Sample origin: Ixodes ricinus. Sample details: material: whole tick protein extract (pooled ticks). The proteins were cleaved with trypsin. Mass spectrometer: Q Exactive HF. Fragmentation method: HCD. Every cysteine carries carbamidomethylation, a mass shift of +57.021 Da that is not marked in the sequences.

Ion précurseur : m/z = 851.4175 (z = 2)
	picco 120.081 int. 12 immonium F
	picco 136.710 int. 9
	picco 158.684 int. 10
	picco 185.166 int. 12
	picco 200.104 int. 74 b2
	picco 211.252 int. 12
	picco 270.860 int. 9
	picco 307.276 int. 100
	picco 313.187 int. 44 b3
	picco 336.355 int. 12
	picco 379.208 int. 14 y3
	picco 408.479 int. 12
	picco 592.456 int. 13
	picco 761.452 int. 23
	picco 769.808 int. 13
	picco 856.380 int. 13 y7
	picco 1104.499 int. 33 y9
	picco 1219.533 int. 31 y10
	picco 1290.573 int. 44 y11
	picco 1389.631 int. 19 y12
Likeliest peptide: AQLVADTFNSFEGFR
Confidence in the match: near certain, 99%
Runners-up: none close
Error: +2.7 ppm | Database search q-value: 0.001 | Precursor neutral mass: 1700.820 Da